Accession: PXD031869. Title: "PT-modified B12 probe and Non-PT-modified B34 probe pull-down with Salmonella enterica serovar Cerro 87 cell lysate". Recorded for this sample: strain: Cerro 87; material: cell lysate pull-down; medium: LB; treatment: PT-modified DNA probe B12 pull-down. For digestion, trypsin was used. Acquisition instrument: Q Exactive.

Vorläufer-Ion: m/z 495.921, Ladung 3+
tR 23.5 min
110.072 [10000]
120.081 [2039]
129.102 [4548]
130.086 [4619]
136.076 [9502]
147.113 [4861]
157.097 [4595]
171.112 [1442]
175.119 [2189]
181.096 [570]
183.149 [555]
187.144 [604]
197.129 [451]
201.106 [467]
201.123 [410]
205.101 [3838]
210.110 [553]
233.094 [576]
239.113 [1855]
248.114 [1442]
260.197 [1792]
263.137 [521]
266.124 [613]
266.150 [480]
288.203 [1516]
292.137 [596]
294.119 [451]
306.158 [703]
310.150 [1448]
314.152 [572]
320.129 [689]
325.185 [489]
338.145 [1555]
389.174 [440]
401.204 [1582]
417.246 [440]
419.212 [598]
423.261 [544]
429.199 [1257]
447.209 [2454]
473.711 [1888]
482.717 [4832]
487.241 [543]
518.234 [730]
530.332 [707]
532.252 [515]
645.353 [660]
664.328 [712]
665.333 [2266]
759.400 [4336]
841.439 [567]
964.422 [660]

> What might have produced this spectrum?
HTAHPTGFDVYLK
ID confidence: very high, 99%
Next best: none found

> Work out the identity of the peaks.
imm H	110.07
imm F	120.08
y1-H2O	129.10
y1-NH3	130.09
imm Y	136.08
y1	147.11
b2	239.11
y2	260.20
internal VY	263.14
b3-H2O	292.14
internal AHP	306.16
b3	310.15
b6-H2O²⁺	314.15
a4	419.21
y3	423.26
b4-H2O	429.20
b4	447.21
b9-H2O²⁺	473.71
b9²⁺	482.72
b10²⁺	532.25
y7	841.44
b9	964.42

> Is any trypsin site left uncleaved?
Zero missed sites.

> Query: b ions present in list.
b2, b3, b4, b9 and b10.